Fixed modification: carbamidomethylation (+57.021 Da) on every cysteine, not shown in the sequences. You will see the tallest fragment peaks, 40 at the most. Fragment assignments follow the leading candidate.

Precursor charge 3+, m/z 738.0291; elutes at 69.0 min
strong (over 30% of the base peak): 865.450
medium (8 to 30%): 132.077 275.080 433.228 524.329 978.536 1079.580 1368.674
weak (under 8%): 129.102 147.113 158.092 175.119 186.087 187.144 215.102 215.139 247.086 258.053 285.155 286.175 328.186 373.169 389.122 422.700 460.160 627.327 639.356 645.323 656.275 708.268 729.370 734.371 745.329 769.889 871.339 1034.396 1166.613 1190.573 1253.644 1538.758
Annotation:
  175.119 y1
  524.329 y4
  639.356 y5
  865.450 y7
  433.228 y7^2
  978.536 y8
  1079.580 y9
  1166.613 y10
  1253.644 y11
  627.327 y11^2
  1368.674 y12
  734.371 y13^2
  769.889 y14^2
  275.080 b2
  389.122 b3
  460.160 b4
  745.329 b7
  158.092 y1-NH3
  258.053 b2-NH3
  656.275 b6-H2O
  247.086 a2
  186.087 int(NA)
  187.144 int(TI-CO)
  215.102 int(VD)
  215.139 int(TI)
  286.175 int(ATI)
  373.169 int(AVDS)
Sequence: NCNATIAVDSSTIPEDHIVR
Estimated probability: 99%
Mass error: +2.9 ppm; Bonds covered: 14 of 19; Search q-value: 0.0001; Protein: methionine--tRNA ligase (AXG93_4022s1150, A0A176W0G5); Protein positions: 512-531

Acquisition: Sampled organism(s): Marchantia polymorpha. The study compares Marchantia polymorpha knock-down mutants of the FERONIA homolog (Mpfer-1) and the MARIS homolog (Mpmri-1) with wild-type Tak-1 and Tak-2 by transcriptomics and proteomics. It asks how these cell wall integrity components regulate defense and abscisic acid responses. Sample conditions: run type: fraction series; material: thallus with rhizoids; pooled conditions: Tak-1, Tak-2, Mpfer-1, Mpmri-1; extract: strong cation exchange fractionation; fraction: SCX fraction 6. The proteins underwent trypsin digestion. Setup: Q Exactive Plus, HCD.